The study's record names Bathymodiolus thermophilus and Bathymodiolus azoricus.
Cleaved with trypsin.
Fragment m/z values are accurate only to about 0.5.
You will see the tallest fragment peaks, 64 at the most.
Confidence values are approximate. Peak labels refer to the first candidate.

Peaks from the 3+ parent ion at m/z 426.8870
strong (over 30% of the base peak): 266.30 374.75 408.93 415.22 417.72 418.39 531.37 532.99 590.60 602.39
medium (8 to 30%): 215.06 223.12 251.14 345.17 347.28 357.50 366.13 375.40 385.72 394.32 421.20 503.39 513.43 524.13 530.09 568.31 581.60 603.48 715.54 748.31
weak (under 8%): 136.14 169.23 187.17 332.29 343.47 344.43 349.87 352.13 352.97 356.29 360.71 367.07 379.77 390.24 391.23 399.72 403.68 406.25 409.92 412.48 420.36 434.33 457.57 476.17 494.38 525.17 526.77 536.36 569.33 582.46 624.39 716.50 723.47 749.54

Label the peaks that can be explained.
y3 347.28; y4 434.33; y5 531.37; y5²⁺ 266.30; y9²⁺ 532.99; y10²⁺ 590.60; b2 215.06; b6 748.31; b6²⁺ 374.75; a2 187.17; p-H2O³⁺ 421.20; Imm-Y 136.14

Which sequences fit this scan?
VDNKYQPSATR
ID confidence: confident

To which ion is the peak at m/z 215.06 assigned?
m/z 215.06 corresponds to b2, i.e. the first 2 residues (VD), charge 1+.

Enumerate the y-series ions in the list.
y3, y4, y5, y9 and y10.

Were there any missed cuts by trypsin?
Yes; the enzyme missed 1, after K4.

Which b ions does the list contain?
b2 and b6.